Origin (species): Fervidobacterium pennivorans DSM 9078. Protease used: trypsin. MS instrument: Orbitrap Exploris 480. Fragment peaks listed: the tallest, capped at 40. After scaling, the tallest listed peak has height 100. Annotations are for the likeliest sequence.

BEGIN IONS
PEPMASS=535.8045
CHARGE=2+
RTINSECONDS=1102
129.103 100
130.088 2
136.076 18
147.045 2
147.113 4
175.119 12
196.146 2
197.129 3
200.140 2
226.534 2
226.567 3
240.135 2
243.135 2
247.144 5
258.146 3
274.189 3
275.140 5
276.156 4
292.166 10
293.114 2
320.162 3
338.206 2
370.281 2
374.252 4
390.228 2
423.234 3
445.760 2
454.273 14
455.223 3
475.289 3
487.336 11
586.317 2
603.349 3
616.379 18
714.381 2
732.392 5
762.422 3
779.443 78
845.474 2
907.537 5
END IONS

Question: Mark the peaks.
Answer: 136.076 imm. Y; 175.119 y(1); 200.140 int. AK; 243.135 int. EL; 275.140 b(2)-17; 292.166 b(2); 293.114 int. YE; 374.252 y(3); 390.228 y(6)^2; 445.760 y(7)-17^2; 454.273 y(7)^2; 487.336 y(4); 616.379 y(5); 762.422 y(6)-17; 779.443 y(6); 907.537 y(7)

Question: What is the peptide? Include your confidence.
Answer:
1) YKYELAKR, probability 99%